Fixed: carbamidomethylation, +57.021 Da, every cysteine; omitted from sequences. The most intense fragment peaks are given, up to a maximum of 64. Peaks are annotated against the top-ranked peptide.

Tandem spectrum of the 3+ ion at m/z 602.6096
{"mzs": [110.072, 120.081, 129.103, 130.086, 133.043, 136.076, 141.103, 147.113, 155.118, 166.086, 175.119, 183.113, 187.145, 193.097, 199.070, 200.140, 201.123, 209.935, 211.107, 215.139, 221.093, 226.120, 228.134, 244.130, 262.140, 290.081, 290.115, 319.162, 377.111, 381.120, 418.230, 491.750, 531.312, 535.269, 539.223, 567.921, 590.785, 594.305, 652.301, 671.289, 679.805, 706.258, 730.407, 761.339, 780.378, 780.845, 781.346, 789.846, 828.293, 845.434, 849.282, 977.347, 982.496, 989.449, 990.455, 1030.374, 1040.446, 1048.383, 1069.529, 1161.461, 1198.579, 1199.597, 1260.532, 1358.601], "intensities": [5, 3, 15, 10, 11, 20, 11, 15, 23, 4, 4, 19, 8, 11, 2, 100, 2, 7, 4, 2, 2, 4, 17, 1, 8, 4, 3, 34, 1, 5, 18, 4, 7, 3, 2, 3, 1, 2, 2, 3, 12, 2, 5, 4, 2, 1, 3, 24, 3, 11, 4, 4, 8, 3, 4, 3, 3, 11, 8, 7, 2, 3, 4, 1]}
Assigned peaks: y1 +K (147.113) | y2 +D (262.140) | y3 +G (319.162) | y4 +V (418.230) | y5 +L (531.312) | y7 +QA (730.407) | y8 +D (845.434) | y9 +H (982.496) | y9++ (491.750) | y10 +S (1069.529) | y10++ (535.269) | y11 +E (1198.579) | y12 +C (1358.601) | y12++ (679.805) | y13++ +Y (761.339) | y14++ +G (789.846) | b2 +NI (228.134) | y1-H2O (129.103) | y1-NH3 (130.086) | y2-H2O (244.130) | y11-H2O++ (590.785) | y12-NH3++ (671.289) | y14-H2O++ (780.845) | b2-NH3 (211.107) | a2 (200.140) | internal-GY-CO (193.097) | internal-GY (221.093) | internal-CE (290.081) | internal-CES (377.111) | internal-GYC (381.120) | H immonium (110.072) | C(cam) immonium (133.043) | Y immonium (136.076)
Call: NIGYCESHDQALVGDK
Probability correct: 99%
Elemental formula: C75H116N22O28S
Error: +1.1 ppm
Bond coverage: 13 of 15
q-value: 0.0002
Source protein: 1,4-alpha-glucan branching enzyme (glgB, Q182L3)
Protein positions: 445-460
Taxon: Clostridioides difficile
Neutral mass: 1804.807 Da
Order not shown by the fragments: N1-I2, Q10-A11

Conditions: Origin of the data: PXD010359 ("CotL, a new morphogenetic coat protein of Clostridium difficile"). The sample originates from Clostridioides difficile 630. Spore protein pellets in 8 M urea/100 mM NH4HCO3, sonicated, reduced (TCEP), alkylated (iodoacetamide), digested with Lys-C then trypsin, C18 desalted; nLC-1000 coupled to Q Exactive HF, DDA. Recorded for this sample: strain: 630; material: spores; extract: total spore proteins, urea 8 M. Proteins were digested with trypsin. MS instrument: Q Exactive HF | fragmentation: HCD.